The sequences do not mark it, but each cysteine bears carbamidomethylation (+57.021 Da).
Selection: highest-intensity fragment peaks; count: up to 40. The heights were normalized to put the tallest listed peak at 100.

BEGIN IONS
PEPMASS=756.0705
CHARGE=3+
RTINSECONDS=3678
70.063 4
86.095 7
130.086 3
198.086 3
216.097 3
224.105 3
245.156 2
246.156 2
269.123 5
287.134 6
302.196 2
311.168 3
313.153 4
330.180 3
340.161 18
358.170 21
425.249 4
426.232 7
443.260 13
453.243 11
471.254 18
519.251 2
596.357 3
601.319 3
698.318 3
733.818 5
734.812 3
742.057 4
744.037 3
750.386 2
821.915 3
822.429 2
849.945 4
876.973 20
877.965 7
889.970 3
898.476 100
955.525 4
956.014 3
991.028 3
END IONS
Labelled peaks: none
ID: no reliable match
Neutral mass: 2265.190 Da

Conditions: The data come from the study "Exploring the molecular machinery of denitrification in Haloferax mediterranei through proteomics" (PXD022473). The sample was sourced from Haloferax mediterranei ATCC 33500. Sample conditions: strain: R-4 (ATCC 33500); material: membrane fraction (detergent micelles); genotype: wild type; treatment: anaerobic with 50 mM nitrate (denitrifying); time: 6 days anaerobic incubation; medium: 20% salt water with 0.5% yeast extract; extract: Triton X-100 solubilised membrane proteins; method: reversed-phase peptide LC, positive ESI QTOF, Auto MS/MS. Cleavage enzyme: trypsin. Fragmented using CID.